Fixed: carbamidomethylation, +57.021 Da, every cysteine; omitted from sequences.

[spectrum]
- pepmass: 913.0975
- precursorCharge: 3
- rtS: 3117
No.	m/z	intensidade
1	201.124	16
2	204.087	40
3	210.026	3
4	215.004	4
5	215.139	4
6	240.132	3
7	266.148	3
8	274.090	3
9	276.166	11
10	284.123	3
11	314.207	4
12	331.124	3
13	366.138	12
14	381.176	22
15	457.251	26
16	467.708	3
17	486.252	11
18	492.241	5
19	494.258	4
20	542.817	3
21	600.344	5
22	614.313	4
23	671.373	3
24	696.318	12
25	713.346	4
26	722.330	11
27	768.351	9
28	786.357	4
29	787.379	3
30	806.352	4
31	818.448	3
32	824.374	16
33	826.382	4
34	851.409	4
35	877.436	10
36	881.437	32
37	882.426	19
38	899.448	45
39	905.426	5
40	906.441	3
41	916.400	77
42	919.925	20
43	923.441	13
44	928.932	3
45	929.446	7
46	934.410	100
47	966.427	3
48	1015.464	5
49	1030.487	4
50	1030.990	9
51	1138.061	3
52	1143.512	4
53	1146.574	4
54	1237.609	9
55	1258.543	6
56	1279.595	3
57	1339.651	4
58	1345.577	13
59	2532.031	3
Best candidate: not identified
Measured neutral mass: 2736.271 Da

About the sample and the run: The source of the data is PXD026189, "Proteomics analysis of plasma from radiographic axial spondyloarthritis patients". Species: Homo sapiens. Recorded for this sample: material: depleted plasma; time: baseline; treatment: none (pre-treatment); clinical group: axial spondyloarthritis, non-responder. Digestion enzyme: trypsin. Spectra from Q Exactive HF.